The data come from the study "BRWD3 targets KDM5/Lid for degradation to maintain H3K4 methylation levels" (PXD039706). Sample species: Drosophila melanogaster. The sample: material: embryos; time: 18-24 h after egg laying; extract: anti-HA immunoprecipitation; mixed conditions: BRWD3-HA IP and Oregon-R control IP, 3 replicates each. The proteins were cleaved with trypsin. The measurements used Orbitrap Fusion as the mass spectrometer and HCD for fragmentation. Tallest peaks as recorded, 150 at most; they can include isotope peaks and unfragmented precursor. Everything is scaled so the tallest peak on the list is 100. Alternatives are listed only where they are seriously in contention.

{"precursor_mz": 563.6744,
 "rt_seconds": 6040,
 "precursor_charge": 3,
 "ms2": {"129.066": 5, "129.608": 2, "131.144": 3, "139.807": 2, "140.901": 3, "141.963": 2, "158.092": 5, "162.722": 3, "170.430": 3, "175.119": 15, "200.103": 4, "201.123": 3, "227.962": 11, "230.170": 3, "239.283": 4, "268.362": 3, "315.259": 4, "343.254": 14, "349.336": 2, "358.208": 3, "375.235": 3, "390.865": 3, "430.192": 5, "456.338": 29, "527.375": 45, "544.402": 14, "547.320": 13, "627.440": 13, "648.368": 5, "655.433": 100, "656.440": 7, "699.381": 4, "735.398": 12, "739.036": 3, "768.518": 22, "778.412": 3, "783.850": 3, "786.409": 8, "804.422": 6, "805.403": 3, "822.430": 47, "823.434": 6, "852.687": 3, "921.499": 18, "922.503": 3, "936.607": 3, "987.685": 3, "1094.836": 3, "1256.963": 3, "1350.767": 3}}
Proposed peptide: (tmt)-LIAQIVSSTTASLR
Match confidence: high, 99%
Alternatives: n/a
PTMs: a TMT 6/10/11-plex tag on the N-terminus
Monoisotopic mass: 1688.0035 Da
Precursor error: -1.3 ppm
Share of listed intensity explained: 80%
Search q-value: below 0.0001
Protein match: Tubulin alpha-4 chain (alphaTub67C, P06606)
Measured neutral mass: 1688.001 Da
Ion assignments: 131.144 tag reporter | 158.092 y1-NH3 | 175.119 y1 | 200.103 int. AQ | 201.123 int. SL | 230.170 cleaved tag | 315.259 a1 | 343.254 b1 | 358.208 y3-NH3 | 375.235 y3 | 456.338 b2 | 527.375 b3 | 547.320 y5 | 627.440 a4 | 648.368 y6 | 655.433 b4 | 656.440 b4 13C | 735.398 y7 | 768.518 b5 | 804.422 y8-H2O | 805.403 y8-NH3 | 822.430 y8 | 823.434 y8 13C | 921.499 y9 | 922.503 y9 13C | 936.607 b7-H2O